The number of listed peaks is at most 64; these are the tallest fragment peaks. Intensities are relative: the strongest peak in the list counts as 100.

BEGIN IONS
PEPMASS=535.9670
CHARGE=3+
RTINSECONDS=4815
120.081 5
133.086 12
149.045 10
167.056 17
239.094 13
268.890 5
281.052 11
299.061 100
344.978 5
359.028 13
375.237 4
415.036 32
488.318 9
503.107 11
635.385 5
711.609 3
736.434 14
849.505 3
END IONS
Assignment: LSNDDLVLTFLTVR
Assignment confidence: highly likely, 90%
Formula: C72H120N18O23 | Monoisotopic mass: 1604.8774 Da | Error: +1.1 ppm | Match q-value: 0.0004 | Protein: Sorting nexin MVP1 (MVP1, P40959) | Protein positions: 230-243 | Precursor neutral mass: 1604.879 Da | Stretches of unproven order: L1-V7, T12-R14
Annotated peaks:
120.081 → immonium F
375.237 → y3
488.318 → y4
635.385 → y5
736.434 → y6
849.505 → y7

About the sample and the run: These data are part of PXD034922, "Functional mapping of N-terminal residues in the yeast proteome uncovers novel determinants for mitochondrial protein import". Derived from Saccharomyces cerevisiae. Recorded for this sample: strain: BY4741; material: cells; genotype: NAT3-protein A tagged; treatment: bait Nat3p (NatB); extract: IgG affinity purification of translating ribosomes (sel-TRAP). Proteins were digested with trypsin. Instrument used: Q Exactive. Fragmentation used: HCD.